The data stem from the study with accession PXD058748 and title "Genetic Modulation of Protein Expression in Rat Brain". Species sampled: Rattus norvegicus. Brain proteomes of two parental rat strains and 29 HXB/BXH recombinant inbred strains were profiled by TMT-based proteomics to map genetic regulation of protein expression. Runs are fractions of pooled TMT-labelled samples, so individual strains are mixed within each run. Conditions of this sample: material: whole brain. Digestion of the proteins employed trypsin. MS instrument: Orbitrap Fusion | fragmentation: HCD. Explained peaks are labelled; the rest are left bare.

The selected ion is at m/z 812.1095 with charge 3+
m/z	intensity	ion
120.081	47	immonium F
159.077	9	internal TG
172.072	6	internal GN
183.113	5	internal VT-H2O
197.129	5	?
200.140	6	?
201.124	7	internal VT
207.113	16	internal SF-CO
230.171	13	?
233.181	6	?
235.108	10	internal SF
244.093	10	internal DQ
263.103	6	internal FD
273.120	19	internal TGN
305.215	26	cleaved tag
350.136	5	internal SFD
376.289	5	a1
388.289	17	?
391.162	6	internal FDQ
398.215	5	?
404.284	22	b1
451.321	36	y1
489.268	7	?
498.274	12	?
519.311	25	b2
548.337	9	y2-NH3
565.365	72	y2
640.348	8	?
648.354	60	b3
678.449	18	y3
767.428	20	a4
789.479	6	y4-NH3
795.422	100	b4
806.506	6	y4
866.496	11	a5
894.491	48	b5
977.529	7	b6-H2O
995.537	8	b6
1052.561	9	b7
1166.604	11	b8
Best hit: [+304.2071]-VDEFVTGNLSFDQINK[+304.2071] (0.99)
Precursor error: +1.2 ppm
Matched intensity: 89%
Bonds covered: 12 of 15
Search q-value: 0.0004
Neutral mass: 2433.307 Da
Residues the ladder does not order: L9-D12